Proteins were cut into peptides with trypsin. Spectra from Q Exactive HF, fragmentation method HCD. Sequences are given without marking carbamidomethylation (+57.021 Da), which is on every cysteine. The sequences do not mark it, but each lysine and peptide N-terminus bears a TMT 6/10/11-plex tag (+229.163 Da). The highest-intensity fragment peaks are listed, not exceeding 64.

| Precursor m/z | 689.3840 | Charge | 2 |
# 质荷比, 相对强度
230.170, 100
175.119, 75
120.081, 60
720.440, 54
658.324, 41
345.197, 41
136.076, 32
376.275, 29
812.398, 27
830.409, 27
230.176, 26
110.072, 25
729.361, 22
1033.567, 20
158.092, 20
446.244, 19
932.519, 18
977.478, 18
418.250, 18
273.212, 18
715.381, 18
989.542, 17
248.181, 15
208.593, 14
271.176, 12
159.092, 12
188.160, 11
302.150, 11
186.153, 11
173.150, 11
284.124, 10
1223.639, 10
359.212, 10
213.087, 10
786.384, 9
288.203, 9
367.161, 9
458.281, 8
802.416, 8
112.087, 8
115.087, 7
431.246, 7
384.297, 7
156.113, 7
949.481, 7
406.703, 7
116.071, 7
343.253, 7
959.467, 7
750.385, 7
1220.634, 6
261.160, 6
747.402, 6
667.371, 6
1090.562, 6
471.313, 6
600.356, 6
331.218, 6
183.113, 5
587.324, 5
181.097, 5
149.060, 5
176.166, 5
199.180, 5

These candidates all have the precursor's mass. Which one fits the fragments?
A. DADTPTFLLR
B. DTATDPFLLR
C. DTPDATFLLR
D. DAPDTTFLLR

(C)

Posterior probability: 99%
Ion assignments: 112.087 (Imm-R-NH3) | 120.081 (Imm-F) | 158.092 (y1-NH3) | 175.119 (y1) | 213.087 (int(PD)) | 230.170 (cleaved tag) | 261.160 (int(FL)) | 271.176 (y2-NH3) | 284.124 (int(PDA)) | 288.203 (y2) | 345.197 (b1) | 418.250 (a2) | 446.244 (b2) | 658.324 (b4) | 720.440 (y6) | 729.361 (b5) | 802.416 (a6) | 812.398 (b6-H2O) | 830.409 (b6) | 932.519 (y8) | 949.481 (a7) | 959.467 (b7-H2O) | 977.478 (b7) | 1033.567 (y9) | 1090.562 (b8)